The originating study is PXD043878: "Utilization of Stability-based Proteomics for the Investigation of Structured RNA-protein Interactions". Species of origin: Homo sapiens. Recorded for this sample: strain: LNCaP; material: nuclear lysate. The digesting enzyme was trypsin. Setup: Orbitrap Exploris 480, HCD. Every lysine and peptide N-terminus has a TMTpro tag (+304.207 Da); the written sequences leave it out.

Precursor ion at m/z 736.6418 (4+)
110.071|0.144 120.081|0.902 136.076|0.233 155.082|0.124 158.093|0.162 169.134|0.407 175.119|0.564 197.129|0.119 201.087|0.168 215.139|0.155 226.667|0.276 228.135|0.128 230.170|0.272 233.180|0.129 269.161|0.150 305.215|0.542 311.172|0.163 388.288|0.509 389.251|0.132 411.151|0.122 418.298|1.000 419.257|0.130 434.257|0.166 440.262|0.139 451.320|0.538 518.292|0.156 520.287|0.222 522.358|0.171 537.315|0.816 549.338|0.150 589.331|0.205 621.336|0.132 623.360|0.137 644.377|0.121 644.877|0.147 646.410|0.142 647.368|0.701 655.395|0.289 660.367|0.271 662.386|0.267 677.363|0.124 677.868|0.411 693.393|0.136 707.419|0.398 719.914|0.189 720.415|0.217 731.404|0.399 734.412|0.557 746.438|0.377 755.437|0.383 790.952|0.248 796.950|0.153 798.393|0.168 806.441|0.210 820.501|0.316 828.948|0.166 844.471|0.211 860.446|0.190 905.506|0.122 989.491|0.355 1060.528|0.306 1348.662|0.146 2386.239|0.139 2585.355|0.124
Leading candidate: NLDVMKEAM[+15.9949]VQAEEAAAEITR
P(correct): 0.99
Mass error: +1.4 ppm | Explained intensity: 34% | Bond coverage: 16 of 20 | Source protein: Nucleolar protein 56 (NOP56, O00567) | Location: 417-437 | Organism: Homo sapiens | Precursor neutral mass: 2942.538 Da | Residues the ladder does not order: L2-D3, M5-K6, V10-Q11, I19-T20
Peak identities: 158.09 [y1-NH3] | 175.12 [y1] | 305.22 [cleaved tag] | 389.25 [y3] | 419.26 [b1] | 518.29 [y4] | 589.33 [y5] | 647.37 [b3] | 655.40 [b6^2] | 660.37 [y6] | 693.39 [MKE internal] | 719.91 [b7^2] | 720.42 [b7^2 M+1] | 731.40 [y7] | 746.44 [b4] | 755.44 [b8^2] | 828.95 [b9^2] | 860.45 [y8] | 989.49 [y9] | 1060.53 [y10]